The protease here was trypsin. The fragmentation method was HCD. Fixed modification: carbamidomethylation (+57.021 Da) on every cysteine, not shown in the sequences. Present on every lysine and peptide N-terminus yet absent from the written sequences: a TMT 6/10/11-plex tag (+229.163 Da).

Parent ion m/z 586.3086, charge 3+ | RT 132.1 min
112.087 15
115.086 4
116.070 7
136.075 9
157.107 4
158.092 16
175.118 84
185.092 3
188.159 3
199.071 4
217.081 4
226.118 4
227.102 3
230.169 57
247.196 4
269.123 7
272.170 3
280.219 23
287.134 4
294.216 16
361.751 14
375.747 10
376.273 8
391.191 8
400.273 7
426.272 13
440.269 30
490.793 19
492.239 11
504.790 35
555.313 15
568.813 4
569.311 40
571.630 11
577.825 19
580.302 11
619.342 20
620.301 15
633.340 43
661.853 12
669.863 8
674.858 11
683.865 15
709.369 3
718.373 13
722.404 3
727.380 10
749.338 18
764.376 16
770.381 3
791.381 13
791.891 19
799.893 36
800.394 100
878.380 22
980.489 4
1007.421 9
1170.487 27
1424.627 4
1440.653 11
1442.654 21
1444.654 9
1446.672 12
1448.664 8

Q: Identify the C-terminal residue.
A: The residue is arginine (R).

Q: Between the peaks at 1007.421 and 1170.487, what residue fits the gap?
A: The observed gap, 163.066, agrees with the residue mass of tyrosine (Y), 163.063.

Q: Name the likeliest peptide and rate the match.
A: KYEEEQTSER (near certain)

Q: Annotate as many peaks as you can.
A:
112.087 → imm. R-NH3
136.075 → imm. Y
157.107 → y1-H2O
158.092 → y1-NH3
175.118 → y1
199.071 → SE-H2O internal
217.081 → SE internal
230.169 → intact tag
287.134 → y2-NH3
294.216 → b1++
375.747 → b2++
391.191 → y3
440.269 → b3++
492.239 → y4
504.790 → b4++
569.311 → b5++
580.302 → precursor-H2O+++
620.301 → y5
633.340 → b6++
674.858 → b7-H2O++
683.865 → b7++
718.373 → b8-H2O++
727.380 → b8++
749.338 → y6
878.380 → y7
1007.421 → y8
1170.487 → y9

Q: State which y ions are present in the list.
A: y1, y3, y4, y5, y6, y7, y8 and y9.

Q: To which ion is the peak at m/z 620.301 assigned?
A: m/z: 620.301 | Ion: y5 | Description: the last 5 residues (QTSER), charge 1+